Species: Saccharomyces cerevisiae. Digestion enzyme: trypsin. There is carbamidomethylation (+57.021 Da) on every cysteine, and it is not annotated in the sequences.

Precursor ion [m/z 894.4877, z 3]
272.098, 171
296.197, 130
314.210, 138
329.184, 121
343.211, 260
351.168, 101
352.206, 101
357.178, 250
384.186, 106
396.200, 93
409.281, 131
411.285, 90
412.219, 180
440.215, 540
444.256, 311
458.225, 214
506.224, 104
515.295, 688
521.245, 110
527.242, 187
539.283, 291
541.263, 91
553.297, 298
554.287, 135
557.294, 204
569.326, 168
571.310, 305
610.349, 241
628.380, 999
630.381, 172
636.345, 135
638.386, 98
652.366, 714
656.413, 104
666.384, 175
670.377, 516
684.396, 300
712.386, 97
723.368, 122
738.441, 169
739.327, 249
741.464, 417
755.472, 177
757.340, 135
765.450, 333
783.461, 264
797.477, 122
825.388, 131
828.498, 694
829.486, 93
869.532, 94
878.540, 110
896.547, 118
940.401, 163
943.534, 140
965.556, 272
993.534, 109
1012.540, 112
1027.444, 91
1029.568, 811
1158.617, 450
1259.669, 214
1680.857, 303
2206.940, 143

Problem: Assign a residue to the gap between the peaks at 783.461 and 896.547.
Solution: The observed gap, 113.086, agrees with the residue mass of leucine or isoleucine (L/I), 113.084.

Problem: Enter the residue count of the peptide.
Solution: Peptide length = 25 residues.

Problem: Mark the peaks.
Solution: 343.21 is y3 +PAR, 444.26 is y4 +T, 515.30 is y5 +A, 628.38 is y6 +L, 741.46 is y7 +L, 828.50 is y8 +S, 1029.57 is y10 +SN, 1158.62 is y11 +E, 1259.67 is y12 +T, 314.21 is b3 +VLT, 670.38 is b6 +INE, 783.46 is b7 +L, 896.55 is b8 +I, 1012.54 is y10-NH3, 1680.86 is y16-H2O, 296.20 is b3-H2O, 409.28 is b4-H2O, 652.37 is b6-H2O, 765.45 is b7-H2O, 878.54 is b8-H2O, 965.56 is b9-H2O, 755.47 is a7, 329.18 is internal TIN, 357.18 is internal INE, 412.22 is internal ISPN, 440.22 is internal PNLD, 458.23 is internal TINE, 541.26 is internal PNLDT

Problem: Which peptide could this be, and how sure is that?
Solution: VLTINELISPNLDTESNSLLATPAR
Posterior probability: 0.99